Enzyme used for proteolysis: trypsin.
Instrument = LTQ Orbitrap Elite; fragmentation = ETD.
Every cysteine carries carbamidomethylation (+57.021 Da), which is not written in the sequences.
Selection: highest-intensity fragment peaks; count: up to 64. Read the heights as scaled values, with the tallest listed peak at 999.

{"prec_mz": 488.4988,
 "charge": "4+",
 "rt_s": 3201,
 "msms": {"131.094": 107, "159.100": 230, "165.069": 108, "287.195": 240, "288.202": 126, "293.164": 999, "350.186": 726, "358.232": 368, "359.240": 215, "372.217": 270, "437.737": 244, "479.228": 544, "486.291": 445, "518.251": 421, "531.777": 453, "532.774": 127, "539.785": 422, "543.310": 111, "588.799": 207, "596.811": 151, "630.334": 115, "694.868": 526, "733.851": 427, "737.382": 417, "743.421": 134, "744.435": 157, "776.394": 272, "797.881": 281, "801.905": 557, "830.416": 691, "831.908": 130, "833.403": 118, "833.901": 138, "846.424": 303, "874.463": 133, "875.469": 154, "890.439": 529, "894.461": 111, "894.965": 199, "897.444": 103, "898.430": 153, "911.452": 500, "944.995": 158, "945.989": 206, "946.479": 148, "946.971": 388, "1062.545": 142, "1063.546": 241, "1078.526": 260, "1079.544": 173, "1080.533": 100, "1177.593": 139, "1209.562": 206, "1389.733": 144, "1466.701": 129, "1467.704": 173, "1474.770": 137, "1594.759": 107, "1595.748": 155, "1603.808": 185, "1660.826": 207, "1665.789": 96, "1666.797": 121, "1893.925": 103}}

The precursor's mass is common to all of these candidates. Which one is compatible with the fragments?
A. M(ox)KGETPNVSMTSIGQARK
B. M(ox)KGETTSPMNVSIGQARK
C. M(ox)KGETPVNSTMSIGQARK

C
Ion types: c and z; matched: 26 for A, 23 for B and 31 for C.

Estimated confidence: 99%
Ion assignments:
131.094	z1
165.069	c1
287.195	z2
288.202	z2+H
293.164	c2
350.186	c3
358.232	z3
359.240	z3+H
372.217	z7++
437.737	z8++
479.228	c4
486.291	z4
531.777	z10++
543.310	z5
588.799	z11++
733.851	c14++
737.382	z14++
743.421	z7
744.435	z7+H
776.394	c7
797.881	c15++
801.905	z15++
830.416	z16++
833.403	c16++
833.901	c16++ 13C
874.463	z8
890.439	c8
894.461	z17++
894.965	z17++ 13C
911.452	c17++
1062.545	z10
1078.526	c10
1177.593	z11+H
1209.562	c11
1466.701	c14
1467.704	c14 13C
1474.770	z14+H
1594.759	c15
1603.808	z15+H
1660.826	z16+H
1665.789	c16
1666.797	c16 13C